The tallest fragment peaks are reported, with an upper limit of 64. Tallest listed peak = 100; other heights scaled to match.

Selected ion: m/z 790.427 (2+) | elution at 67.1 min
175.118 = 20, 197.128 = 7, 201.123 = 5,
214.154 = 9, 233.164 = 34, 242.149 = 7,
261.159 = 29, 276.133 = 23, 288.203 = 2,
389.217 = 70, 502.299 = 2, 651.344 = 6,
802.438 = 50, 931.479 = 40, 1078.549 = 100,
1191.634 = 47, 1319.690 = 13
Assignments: 214.15 (int IQ-CO) | 233.16 (a2) | 242.15 (int IQ) | 261.16 (b2) | 389.22 (y4) | 502.30 (y5) | 651.34 (b11-H2O++) | 1078.55 (b9) | 1191.63 (b10) | 1319.69 (b11)
Peptide call: FLLKNGFEEIQGGK (very likely, 90%)
PTMs: none; Calculated monoisotopic mass: 1578.8406 Da; Share of listed intensity explained: 68%; Cleavages seen: 4 of 13; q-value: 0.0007

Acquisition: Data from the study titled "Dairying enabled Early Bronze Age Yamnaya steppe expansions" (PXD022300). Recorded for this sample: organism: Homo sapiens; material: dental calculus (ancient). Digestion enzyme: trypsin. The data come from Q Exactive HF.